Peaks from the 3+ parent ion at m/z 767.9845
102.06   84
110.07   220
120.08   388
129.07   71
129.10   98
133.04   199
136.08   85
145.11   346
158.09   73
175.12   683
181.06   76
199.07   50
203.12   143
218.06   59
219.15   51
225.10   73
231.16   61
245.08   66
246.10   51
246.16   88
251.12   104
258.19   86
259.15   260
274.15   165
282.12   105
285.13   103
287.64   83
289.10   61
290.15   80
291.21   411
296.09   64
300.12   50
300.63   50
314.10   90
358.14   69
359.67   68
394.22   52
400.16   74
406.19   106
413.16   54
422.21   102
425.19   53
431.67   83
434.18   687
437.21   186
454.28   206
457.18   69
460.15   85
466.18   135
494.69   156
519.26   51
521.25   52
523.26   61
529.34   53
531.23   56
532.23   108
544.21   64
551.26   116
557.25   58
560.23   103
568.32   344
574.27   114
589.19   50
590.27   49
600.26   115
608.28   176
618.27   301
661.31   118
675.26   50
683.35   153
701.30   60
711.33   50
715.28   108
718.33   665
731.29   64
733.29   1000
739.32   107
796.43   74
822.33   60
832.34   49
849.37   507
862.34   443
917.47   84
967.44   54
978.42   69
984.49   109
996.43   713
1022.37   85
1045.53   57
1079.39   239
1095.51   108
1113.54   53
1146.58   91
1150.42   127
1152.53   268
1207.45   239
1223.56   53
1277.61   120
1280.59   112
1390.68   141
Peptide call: (+144.10)-EC(+57.02)PSDEC(+57.02)GAGVFMGSHFDR
ID confidence: near certain, 99%
Elemental formula: C92[13C]3H140N27[15N]O33S3
Monoisotopic mass: 2300.9371 Da
Error: -2.3 ppm
Cleavages seen: 18 of 18
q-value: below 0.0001
From protein: Ubiquitin-ribosomal protein eS31 fusion protein (Rps27a, P62983)
Fragment ions: 102.06 (immonium E); 110.07 (immonium H); 120.08 (immonium F); 129.07 (int(GA)); 133.04 (immonium C(cam)); 145.11 (cleaved tag); 158.09 (y1-17); 175.12 (y1); 218.06 (int(C(+57.02)G)); 225.10 (int(SH)); 245.08 (int(DE)); 246.16 (a1); 274.15 (b1); 282.12 (int(GSH)); 285.13 (int(HF)); 287.64 (y4^2); 289.10 (int(C(+57.02)GA)); 290.15 (y2); 300.12 (int(PSD)); 359.67 (y6^2); 400.16 (int(HFD)); 406.19 (a2); 413.16 (int(MGSH)); 425.19 (y7^2); 434.18 (b2); 437.21 (y3); 460.15 (int(C(+57.02)PSD)); 531.23 (b3); 557.25 (y4-17); 574.27 (y4); 589.19 (int(PSDEC(+57.02))); 590.27 (a4); 600.26 (b4-18); 618.27 (b4); 661.31 (y5); 701.30 (y6-17); 715.28 (b5-18); 718.33 (y6); 733.29 (b5); 832.34 (y7-17); 849.37 (y7); 862.34 (b6); 978.42 (y8-18); 996.43 (y8); 1022.37 (b7); 1079.39 (b8); 1095.51 (y9); 1150.42 (b9); 1152.53 (y10); 1207.45 (b10); 1223.56 (y11); 1280.59 (y12)

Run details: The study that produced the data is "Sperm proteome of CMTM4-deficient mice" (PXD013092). Organism of origin: Mus musculus. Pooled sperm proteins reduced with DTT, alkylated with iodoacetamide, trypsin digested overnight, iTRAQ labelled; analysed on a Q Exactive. Sample conditions: material: sperm; itraq mix: Cmtm4 knockout and wild type. Protease used: trypsin. Instrument used: Q Exactive.